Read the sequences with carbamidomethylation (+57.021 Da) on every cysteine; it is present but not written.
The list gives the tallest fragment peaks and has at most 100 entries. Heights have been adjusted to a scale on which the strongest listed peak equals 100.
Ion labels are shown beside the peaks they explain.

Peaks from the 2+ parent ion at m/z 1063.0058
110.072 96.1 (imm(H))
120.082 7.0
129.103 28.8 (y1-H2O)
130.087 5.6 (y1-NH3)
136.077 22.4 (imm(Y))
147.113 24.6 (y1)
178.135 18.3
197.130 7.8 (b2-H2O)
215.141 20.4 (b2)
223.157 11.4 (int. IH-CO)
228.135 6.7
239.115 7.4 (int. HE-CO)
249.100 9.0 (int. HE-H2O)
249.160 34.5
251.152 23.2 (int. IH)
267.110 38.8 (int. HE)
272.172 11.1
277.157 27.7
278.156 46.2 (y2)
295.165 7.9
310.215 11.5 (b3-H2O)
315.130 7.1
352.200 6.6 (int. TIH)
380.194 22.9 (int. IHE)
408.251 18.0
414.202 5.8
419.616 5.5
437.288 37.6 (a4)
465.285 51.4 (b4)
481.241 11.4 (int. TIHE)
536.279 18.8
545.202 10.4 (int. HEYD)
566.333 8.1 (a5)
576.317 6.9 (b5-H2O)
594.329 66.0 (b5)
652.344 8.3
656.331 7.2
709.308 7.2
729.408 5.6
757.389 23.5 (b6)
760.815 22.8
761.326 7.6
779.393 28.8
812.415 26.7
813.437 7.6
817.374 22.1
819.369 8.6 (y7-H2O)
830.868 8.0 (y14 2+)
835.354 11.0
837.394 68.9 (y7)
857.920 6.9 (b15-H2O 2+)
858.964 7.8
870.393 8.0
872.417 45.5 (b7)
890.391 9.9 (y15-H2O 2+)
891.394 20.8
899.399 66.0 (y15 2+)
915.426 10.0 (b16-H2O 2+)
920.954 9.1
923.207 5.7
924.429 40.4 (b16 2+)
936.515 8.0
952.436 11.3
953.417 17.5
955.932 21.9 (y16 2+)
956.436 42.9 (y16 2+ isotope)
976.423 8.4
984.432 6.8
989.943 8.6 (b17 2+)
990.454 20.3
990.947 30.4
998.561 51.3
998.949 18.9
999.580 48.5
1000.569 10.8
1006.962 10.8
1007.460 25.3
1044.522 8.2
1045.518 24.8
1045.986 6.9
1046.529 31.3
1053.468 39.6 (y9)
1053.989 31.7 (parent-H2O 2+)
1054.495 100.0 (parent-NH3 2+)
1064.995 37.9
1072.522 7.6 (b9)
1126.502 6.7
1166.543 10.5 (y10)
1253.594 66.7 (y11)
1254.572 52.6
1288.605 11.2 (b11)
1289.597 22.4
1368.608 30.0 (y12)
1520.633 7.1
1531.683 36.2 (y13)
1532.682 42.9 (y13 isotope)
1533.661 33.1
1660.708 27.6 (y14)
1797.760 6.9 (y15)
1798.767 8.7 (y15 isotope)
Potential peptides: {"ITIHEYDSITDSSRNDMK": "confident"}
PTMs: none | Elemental formula: C88H141N25O34S | Bonds covered: 11 of 17 | Precursor neutral mass: 2123.997 Da

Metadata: Sample: Homo sapiens. Sample conditions: method: Q Exactive, LC-MS/MS. Cleavage enzyme: trypsin. The fragmentation method was HCD.